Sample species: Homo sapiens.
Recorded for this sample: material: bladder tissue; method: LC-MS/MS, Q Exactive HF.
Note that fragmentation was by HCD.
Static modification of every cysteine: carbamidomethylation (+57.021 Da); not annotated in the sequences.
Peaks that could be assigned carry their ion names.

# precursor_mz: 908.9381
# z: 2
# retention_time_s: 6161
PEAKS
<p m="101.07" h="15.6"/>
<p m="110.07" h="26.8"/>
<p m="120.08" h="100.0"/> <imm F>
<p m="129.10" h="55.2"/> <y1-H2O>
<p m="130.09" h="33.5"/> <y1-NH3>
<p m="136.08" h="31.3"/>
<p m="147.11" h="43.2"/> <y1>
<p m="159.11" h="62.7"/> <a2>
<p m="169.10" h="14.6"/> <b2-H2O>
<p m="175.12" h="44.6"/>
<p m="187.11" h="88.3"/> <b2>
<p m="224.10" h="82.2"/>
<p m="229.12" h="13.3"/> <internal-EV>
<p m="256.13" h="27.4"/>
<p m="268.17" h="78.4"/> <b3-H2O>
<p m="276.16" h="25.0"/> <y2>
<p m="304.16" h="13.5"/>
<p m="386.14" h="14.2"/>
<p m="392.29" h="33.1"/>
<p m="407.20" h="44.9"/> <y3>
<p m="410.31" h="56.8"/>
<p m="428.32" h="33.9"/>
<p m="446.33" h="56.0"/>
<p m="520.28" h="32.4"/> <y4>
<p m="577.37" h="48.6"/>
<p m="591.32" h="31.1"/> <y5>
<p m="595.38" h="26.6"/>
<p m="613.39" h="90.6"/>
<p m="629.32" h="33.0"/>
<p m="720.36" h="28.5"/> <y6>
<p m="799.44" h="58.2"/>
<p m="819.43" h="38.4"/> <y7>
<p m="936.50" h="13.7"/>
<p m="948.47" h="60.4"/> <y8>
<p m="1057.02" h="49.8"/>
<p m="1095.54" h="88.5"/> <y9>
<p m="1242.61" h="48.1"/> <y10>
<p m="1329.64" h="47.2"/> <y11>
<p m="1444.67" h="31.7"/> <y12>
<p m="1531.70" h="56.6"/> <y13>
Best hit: VSVSDSFFEVEALMEK - 0.99
Modified residues: none
Chemical formula: C81H125N17O28S
Calculated monoisotopic mass: 1815.8601 Da
Precursor error: +0.9 ppm
Source protein: Sestrin-1 (SESN1, Q9Y6P5)
Taxon: Homo sapiens
Residues whose order the peaks leave open: V1-S2